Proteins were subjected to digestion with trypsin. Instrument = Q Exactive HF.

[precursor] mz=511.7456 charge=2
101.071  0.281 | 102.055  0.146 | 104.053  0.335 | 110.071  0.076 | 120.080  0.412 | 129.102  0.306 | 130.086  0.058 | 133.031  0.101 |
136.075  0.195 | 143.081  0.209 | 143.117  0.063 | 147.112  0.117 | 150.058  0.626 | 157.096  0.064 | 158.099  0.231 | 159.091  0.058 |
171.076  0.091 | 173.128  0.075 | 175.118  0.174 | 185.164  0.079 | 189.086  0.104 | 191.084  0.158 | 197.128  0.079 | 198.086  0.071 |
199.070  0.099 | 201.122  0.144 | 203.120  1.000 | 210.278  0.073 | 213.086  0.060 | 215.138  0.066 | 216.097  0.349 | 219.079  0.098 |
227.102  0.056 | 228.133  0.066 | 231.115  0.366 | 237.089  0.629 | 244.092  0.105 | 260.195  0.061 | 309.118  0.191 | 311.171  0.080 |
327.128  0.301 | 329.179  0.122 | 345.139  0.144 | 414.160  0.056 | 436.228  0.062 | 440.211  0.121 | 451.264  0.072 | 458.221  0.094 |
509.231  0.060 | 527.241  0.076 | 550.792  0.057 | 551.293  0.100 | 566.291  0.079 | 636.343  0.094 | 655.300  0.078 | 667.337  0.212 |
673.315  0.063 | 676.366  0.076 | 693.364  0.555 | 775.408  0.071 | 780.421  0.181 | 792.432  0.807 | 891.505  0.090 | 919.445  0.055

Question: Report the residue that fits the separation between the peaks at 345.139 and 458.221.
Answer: The distance between the peaks is 113.082, which fits the residue mass of leucine or isoleucine (L/I), 113.084.

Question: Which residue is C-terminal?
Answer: The residue is methionine (M).

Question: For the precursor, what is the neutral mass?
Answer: Taking the proton mass 1.00728 off the m/z and then multiplying by 2 gives 1021.477 Da.

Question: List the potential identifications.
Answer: ESQLSQISM
Estimated probability: 99%
Lower-ranked matches: none

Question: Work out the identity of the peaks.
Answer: 101.071: immonium Q; 102.055: a1; 104.053: immonium M; 150.058: y1; 189.086: a2; 199.070: b2-H2O; 219.079: y2-H2O; 237.089: y2; 311.171: int. SQL-H2O; 327.128: b3-H2O; 329.179: int. SQL; 345.139: b3; 440.211: b4-H2O; 458.221: b4; 527.241: b5-H2O; 655.300: b6-H2O; 673.315: b6

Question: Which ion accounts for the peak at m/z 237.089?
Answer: Assignment for m/z 237.089: y2, i.e. the last 2 residues (SM), charge 1+.